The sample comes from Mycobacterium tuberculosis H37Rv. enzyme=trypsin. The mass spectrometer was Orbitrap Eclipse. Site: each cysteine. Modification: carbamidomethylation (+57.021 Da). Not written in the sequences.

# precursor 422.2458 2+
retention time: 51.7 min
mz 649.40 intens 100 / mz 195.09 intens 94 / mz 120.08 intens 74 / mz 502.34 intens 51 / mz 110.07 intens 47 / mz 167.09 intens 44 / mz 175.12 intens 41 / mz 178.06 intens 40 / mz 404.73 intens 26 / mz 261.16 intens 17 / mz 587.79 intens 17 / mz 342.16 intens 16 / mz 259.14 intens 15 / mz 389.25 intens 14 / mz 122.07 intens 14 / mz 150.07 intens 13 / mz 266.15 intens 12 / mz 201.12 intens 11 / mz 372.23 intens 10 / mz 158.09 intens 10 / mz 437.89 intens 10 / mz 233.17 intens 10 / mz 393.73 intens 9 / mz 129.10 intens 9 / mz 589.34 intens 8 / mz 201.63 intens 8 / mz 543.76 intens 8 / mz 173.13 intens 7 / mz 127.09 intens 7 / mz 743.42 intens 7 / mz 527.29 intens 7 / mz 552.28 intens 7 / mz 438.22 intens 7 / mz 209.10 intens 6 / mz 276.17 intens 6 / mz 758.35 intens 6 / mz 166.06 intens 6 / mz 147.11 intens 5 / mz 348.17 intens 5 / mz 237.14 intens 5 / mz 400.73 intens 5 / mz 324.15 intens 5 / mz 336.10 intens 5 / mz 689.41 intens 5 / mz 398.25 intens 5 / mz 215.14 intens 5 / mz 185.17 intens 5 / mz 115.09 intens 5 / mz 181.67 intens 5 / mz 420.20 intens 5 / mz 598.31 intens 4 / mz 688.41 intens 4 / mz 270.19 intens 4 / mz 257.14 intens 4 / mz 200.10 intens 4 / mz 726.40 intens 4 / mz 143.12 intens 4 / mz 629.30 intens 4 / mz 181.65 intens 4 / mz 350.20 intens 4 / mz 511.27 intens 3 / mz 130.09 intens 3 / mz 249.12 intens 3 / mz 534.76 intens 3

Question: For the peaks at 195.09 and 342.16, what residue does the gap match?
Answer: The step is 147.07; phenylalanine (F) has residue mass 147.07 and matches it.

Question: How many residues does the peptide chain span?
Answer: 7 amino acid residues.

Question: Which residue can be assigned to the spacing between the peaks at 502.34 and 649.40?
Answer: The spacing of 147.06 matches phenylalanine (F), whose residue mass is 147.07.

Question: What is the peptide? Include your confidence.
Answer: GHFLLTR
Confidence: 99%

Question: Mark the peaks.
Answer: 175.12 (y1); 276.17 (y2); 389.25 (y3); 502.34 (y4); 649.40 (y5); 393.73 (y6^2); 195.09 (b2); 342.16 (b3); 158.09 (y1-17); 259.14 (y2-17); 372.23 (y3-17); 324.15 (b3-18); 167.09 (a2); 215.14 (internal LT); 233.17 (internal FL-28); 261.16 (internal FL); 110.07 (Imm-H); 120.08 (Imm-F)

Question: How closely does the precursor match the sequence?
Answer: Calculated m/z 422.2454 implies an error of +0.9 ppm.